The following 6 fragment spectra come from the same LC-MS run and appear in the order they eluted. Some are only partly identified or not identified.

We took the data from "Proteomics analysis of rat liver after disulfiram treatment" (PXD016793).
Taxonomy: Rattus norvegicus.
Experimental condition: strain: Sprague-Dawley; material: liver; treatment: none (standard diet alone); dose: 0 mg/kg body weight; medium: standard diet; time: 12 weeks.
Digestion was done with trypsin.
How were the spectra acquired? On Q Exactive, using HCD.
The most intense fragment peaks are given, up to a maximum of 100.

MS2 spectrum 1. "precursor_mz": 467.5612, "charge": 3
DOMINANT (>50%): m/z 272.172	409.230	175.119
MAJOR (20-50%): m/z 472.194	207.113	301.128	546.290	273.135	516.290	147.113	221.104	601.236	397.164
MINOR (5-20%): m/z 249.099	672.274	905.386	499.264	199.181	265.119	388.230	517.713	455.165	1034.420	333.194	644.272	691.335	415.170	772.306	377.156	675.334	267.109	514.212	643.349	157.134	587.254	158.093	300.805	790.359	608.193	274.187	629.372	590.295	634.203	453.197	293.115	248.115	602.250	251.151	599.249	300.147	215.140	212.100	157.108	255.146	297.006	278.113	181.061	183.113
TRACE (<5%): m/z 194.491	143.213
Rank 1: no peptide assigned

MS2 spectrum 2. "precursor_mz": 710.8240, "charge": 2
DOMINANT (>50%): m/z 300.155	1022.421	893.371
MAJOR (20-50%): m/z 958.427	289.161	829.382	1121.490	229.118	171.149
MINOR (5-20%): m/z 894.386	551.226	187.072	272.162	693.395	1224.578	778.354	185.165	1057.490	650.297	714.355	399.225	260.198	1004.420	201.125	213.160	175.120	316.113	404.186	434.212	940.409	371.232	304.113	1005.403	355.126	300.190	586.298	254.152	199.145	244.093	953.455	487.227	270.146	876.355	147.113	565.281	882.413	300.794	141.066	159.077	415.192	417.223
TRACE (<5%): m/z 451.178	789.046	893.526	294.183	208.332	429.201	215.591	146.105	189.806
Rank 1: ADIVEN[Deamidated]QVM[Oxidation]DNR, probability 95%
Chemical formula: C56H93N17O24S
Annotated peaks: 159.077 -> a2, 175.120 -> y1, 185.165 -> int IV-CO, 187.072 -> b2, 201.125 -> int DI-CO, 213.160 -> int IV, 229.118 -> int DI, 244.093 -> int N[Deamidated]Q, 272.162 -> a3, 289.161 -> y2, 300.155 -> b3, 371.232 -> a4, 399.225 -> b4, 404.186 -> y3, 487.227 -> y4-CH4SO, 551.226 -> y4, 586.298 -> y5-CH4SO, 650.297 -> y5, 714.355 -> y6-CH4SO, 778.354 -> y6, 829.382 -> y7-CH4SO, 876.355 -> y7-NH3, 893.371 -> y7, 953.455 -> b9-CH4SO, 958.427 -> y8-CH4SO, 1004.420 -> y8-H2O, 1005.403 -> y8-NH3, 1022.421 -> y8, 1057.490 -> y9-CH4SO, 1121.490 -> y9

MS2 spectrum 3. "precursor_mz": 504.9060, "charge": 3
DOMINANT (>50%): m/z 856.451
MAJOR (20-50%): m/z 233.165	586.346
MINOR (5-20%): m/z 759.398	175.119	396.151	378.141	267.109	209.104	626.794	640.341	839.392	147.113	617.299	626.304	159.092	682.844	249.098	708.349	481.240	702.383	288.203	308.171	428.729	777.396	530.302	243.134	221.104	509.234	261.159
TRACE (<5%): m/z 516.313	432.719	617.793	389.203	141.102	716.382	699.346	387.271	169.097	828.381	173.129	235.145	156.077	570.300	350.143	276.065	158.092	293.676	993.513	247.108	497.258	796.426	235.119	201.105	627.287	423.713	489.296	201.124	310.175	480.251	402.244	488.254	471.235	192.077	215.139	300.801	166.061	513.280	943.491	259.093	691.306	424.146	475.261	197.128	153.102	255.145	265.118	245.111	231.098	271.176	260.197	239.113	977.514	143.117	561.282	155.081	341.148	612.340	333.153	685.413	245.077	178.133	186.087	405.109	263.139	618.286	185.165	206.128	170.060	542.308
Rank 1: ARESPVHSIC[Carbamidomethyl]DEL, probability 45%
Annotated peaks: 243.134 -> y2-H2O, 389.203 -> b7^2, 423.713 -> b8-H2O^2, 432.719 -> b8^2, 480.251 -> b9-H2O^2, 626.794 -> b11^2, 640.341 -> b6, 691.306 -> b12^2, 777.396 -> b7, 977.514 -> b9

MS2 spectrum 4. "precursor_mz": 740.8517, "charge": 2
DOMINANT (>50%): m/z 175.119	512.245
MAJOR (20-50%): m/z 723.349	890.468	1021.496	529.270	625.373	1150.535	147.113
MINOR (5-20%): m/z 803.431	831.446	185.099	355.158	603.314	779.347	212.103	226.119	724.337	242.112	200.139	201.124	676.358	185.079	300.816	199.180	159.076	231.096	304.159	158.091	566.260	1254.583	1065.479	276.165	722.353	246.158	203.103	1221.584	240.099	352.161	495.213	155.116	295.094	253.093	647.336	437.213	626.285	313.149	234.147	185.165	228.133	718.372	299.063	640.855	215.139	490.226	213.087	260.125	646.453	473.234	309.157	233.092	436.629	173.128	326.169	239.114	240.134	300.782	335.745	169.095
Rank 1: TGTAEMSSILE[Carbamidomethyl]ER, probability 65% / TGTAEMSSILEE[Carbamidomethyl]R, probability 10%
Annotated peaks (top candidate): 158.091 -> y1-NH3, 159.076 -> b2, 175.119 -> y1, 242.112 -> b3-H2O, 260.125 -> b3, 304.159 -> y2, 313.149 -> b4-H2O, 437.213 -> y7-NH3^2, 490.226 -> y3, 603.314 -> y4, 803.431 -> y6, 890.468 -> y7, 1021.496 -> y8, 1150.535 -> y9, 1221.584 -> y10

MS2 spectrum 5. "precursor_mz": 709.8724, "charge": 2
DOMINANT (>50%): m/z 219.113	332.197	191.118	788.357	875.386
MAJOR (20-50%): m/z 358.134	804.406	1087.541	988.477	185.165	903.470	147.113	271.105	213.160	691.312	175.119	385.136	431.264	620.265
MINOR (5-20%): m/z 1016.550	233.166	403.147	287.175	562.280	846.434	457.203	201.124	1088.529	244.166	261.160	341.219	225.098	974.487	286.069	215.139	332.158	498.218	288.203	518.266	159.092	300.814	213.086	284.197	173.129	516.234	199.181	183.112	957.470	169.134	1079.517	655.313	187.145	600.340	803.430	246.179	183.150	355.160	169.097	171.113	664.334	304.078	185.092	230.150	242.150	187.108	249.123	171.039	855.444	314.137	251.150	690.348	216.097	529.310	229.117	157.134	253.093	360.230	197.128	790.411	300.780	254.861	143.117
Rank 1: AFIVLSPAYVSHD, probability 99%
Chemical formula: C67H99N15O19
Annotated peaks: 169.097 -> int PA, 173.129 -> int LS-CO, 183.112 -> int LS-H2O, 185.092 -> int SP, 185.165 -> int IV-CO, 187.108 -> int VS, 191.118 -> a2, 201.124 -> int LS, 213.160 -> int IV, 219.113 -> b2, 225.098 -> int SH, 233.166 -> int FI-CO, 253.093 -> y2-H2O, 261.160 -> int FI, 271.105 -> y2, 332.158 -> int PAY, 332.197 -> b3, 358.134 -> y3, 360.230 -> int FIV, 431.264 -> b4, 457.203 -> y4, 620.265 -> y5, 691.312 -> y6, 788.357 -> y7, 875.386 -> y8, 988.477 -> y9, 1087.541 -> y10

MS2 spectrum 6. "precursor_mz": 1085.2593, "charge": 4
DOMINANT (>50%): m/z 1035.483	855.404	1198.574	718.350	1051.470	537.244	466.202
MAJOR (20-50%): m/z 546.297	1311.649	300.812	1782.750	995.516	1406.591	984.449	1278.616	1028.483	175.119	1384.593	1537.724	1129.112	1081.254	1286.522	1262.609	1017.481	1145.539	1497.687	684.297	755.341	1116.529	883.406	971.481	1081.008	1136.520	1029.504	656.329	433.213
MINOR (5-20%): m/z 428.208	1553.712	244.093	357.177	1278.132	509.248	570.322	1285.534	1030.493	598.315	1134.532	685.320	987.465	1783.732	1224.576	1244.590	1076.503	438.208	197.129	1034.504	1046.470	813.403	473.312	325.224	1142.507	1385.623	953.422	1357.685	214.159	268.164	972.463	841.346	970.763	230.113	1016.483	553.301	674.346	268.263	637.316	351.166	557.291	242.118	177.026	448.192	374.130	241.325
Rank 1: EGAAHAFAQYNMDQFTPVKIEGYDDQVLITEHGDLGNSR picked at isotope +1, probability 65% / EGAAHAFAQYNMDQFTPVKIEGYDDQ[Deamidated]VLITEHGDLGNSR, probability 10% / EGAAHAFAQYNMDQ[Deamidated]FTPVKIEGYDDQVLITEHGDLGNSR, probability 5% / EGAAHAFAQYN[Deamidated]MDQFTPVKIEGYDDQVLITEHGDLGNSR, probability 5%
Annotated peaks (top candidate): 175.119 -> y1, 230.113 -> a3, 325.224 -> int PVK, 351.166 -> y7-NH3^2, 428.208 -> y8^2, 433.213 -> y4, 438.208 -> a5, 448.192 -> b5-H2O, 466.202 -> b5, 509.248 -> a6, 537.244 -> b6, 546.297 -> y5, 656.329 -> y12^2, 684.297 -> b7, 718.350 -> y7, 755.341 -> b8, 841.346 -> b15^2, 855.404 -> y8, 883.406 -> b9, 984.449 -> y9, 1046.470 -> b10, 1142.507 -> b11-H2O, 1198.574 -> y11, 1278.132 -> y23^2, 1311.649 -> y12, 1406.591 -> b13, 1782.750 -> b16